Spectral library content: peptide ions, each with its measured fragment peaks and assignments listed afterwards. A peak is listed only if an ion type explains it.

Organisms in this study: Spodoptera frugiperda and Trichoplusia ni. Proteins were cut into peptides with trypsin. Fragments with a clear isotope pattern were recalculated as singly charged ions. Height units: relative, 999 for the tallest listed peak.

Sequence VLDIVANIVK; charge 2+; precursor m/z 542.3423
[984.62, 206] = y9
[871.53, 999] = y8
[854.49, 13] = y8-NH3
[756.50, 190] = y7
[725.41, 13] = b7
[708.39, 17] = b7-NH3
[643.41, 350] = y6
[544.35, 230] = y5
[473.31, 68] = y4
[441.27, 30] = b4
[413.27, 63] = a4
[399.23, 38] = internal-DIVA
[398.24, 98] = internal-IVAN
[359.27, 21] = y3
[342.20, 15] = internal-LDI
[328.19, 300] = b3
[299.17, 50] = internal-ANI
[285.16, 52] = internal-VAN
[246.18, 53] = y2
[229.12, 62] = internal-LD
[228.13, 14] = internal-NI
[213.16, 198] = b2
[201.12, 88] = internal-LD-CO
[200.14, 39] = internal-NI-CO
[186.09, 18] = internal-AN
[185.17, 572] = a2
[147.11, 55] = y1
[130.09, 11] = y1-NH3
[129.10, 41] = y1-H2O
How sure: 99%

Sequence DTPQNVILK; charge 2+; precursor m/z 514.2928
[811.50, 999] = y7
[794.47, 49] = y7-NH3
[714.45, 103] = y6
[697.43, 23] = y6-NH3
[665.40, 35] = internal-PQNVIL
[586.39, 82] = y5
[552.31, 82] = internal-PQNVI
[439.23, 106] = internal-PQNV
[373.28, 16] = y3
[340.16, 35] = internal-PQN
[327.20, 18] = internal-NVI
[260.20, 53] = y2
[226.12, 48] = internal-PQ
[217.08, 64] = b2
[199.11, 25] = internal-TP
[189.09, 168] = a2
[147.11, 69] = y1
[130.09, 24] = y1-NH3
[129.10, 38] = y1-H2O
How sure: 99%

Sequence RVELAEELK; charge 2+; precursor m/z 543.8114
[1086.62, 999] = precursor
[940.51, 136] = b8
[912.52, 69] = a8
[827.43, 407] = b7
[810.40, 23] = b7-NH3
[799.43, 67] = a7
[698.38, 125] = b6
[681.36, 10] = b6-NH3
[670.39, 19] = a6
[569.34, 51] = b5
[498.30, 19] = b4
[389.24, 12] = y3
[385.22, 16] = b3
[371.23, 19] = y3-H2O
[260.20, 210] = y2
[242.19, 28] = y2-H2O
[147.11, 124] = y1
[130.09, 49] = y1-NH3
[129.10, 71] = y1-H2O
How sure: 99%